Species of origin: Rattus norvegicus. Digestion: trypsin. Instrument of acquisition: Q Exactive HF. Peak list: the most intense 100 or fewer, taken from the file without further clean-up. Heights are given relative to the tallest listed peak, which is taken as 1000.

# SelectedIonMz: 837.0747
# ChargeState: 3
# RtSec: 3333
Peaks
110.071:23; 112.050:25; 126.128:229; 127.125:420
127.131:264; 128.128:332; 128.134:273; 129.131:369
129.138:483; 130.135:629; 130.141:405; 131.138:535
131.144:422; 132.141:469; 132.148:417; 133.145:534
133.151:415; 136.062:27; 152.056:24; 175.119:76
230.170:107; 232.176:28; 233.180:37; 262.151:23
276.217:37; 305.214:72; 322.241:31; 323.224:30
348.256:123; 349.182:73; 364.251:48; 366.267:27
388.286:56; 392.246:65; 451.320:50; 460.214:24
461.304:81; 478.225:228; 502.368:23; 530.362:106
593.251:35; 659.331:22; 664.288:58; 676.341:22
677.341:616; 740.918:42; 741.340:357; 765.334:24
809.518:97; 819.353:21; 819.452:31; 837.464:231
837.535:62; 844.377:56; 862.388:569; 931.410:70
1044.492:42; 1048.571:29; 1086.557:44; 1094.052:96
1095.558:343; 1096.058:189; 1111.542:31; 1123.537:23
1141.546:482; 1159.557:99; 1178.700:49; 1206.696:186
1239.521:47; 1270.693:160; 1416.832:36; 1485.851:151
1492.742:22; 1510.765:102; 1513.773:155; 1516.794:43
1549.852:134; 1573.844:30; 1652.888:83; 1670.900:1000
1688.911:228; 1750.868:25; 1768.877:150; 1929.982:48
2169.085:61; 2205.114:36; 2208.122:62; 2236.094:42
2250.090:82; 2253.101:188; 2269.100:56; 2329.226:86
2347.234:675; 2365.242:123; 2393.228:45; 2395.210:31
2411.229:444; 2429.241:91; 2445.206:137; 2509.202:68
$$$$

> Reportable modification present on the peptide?
Yes, it carries a TMTpro tag on the N-terminus, oxidation on M2, a TMTpro tag on K6 and phosphorylation on S9.

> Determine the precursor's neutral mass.
Computed: 2508.202 Da. Method: (m/z − 1.00728) × 3.

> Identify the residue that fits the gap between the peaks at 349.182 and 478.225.
The match is glutamate (E): gap 129.043, residue mass 129.043.

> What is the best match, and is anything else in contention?
(+304.21)-SM(+15.99)SDPK(+304.21)PLS(+79.97)PTADESSR (confident)

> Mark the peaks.
y(13)-H3PO4 = 1670.900; reporter ion = 130.135; b(4)-CH4SO = 677.341; y(8) = 862.388; reporter ion = 131.138; reporter ion = 133.145; reporter ion = 129.138; y(11)-H3PO4 = 1141.546; reporter ion = 132.141; reporter ion = 131.144; reporter ion = 127.125; reporter ion = 132.148; reporter ion = 133.151; reporter ion = 130.141; reporter ion = 129.131; b(4) = 741.340; reporter ion = 128.128; reporter ion = 128.134; reporter ion = 127.131; reporter ion = 126.128; y(4) = 478.225; b(6)-CH4SO = 1206.696; b(6) = 1270.693; y(13) = 1768.877; b(9)-H3PO4 = 1549.852; internal PK(+304.21) = 530.362; y(1) = 175.119; y(3) = 349.182; cleaved tag = 305.214; y(9)-H3PO4 = 931.410; precursor = 2509.202; b(1) = 392.246; y(6) = 664.288; y(8)-H2O = 844.377; a(1) = 364.251; y(11) = 1239.521; b(8)++ = 740.918; y(10)-H3PO4 = 1044.492; b(8)-CH4SO = 1416.832; y(5) = 593.251; y(12)-H3PO4 = 1573.844; y(13)-H2O = 1750.868; y(7) = 765.334; y(4)-H2O = 460.214; internal PK(+304.21)-CO = 502.368; y(2) = 262.151

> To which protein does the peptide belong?
Protein piccolo (Pclo, Q9JKS6), residues 3624 to 3640.

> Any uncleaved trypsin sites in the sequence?
Zero missed sites.

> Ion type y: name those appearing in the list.
y1, y2, y3, y4, y5, y6, y7, y8, y11 and y13.